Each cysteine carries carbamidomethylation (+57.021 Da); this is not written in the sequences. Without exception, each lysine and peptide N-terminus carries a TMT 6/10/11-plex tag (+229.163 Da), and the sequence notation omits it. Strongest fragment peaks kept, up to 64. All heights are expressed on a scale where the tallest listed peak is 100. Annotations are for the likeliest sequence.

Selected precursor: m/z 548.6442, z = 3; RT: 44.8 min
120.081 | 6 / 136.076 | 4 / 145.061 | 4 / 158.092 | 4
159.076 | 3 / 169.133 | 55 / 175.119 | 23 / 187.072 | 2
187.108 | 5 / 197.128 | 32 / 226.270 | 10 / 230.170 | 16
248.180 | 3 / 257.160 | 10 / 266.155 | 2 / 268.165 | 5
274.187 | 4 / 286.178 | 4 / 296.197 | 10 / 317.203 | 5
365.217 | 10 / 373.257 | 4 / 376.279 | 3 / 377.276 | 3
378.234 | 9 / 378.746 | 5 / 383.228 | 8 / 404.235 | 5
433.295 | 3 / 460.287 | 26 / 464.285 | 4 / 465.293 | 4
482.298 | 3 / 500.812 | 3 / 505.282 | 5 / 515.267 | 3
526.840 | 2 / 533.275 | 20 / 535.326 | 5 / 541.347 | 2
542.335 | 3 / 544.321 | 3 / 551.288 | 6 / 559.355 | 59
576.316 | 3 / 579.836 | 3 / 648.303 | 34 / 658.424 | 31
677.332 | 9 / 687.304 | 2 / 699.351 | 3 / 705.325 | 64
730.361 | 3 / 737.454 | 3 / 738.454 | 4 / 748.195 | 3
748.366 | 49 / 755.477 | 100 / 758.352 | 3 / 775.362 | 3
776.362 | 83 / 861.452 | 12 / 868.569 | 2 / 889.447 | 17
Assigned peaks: {"158.092": "y1-NH3", "169.133": "internal PV-CO", "175.119": "y1", "187.108": "internal VS", "197.128": "internal PV", "230.170": "intact tag", "257.160": "y2-NH3", "268.165": "internal VVS-H2O", "274.187": "y2", "286.178": "internal VVS", "296.197": "internal PVV", "317.203": "b1", "373.257": "y3", "383.228": "internal PVVS", "404.235": "b2", "460.287": "y4", "482.298": "internal PVVSV", "505.282": "a3", "515.267": "b3-H2O", "533.275": "b3", "541.347": "y5-H2O", "559.355": "y5", "648.303": "b4", "658.424": "y6", "677.332": "a5", "705.325": "b5", "738.454": "y7-NH3", "748.366": "a6", "755.477": "y7", "758.352": "b6-H2O", "776.362": "b6", "861.452": "a7", "868.569": "y8", "889.447": "b7"}
Peptide call: SSEN[+0.9840]GALPVVSVVR
Assignment confidence: high
Competing matches: none in contention
Chemical formula: C68[13C]4H123N18[15N]O24
From protein: Exosome complex component CSL4 (EXOSC1, Q9Y3B2)
Residues: 44-57
Species: Homo sapiens
Order taken from the database: none

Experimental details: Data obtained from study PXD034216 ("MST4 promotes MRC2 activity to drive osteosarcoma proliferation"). The sample originates from Homo sapiens. The sample: strain: SaOS-2; material: osteosarcoma cells; tmt mix: MST4 overexpression and empty vector control, three replicates each. Protein cleavage by trypsin. MS instrument: Orbitrap Fusion | fragmentation: HCD.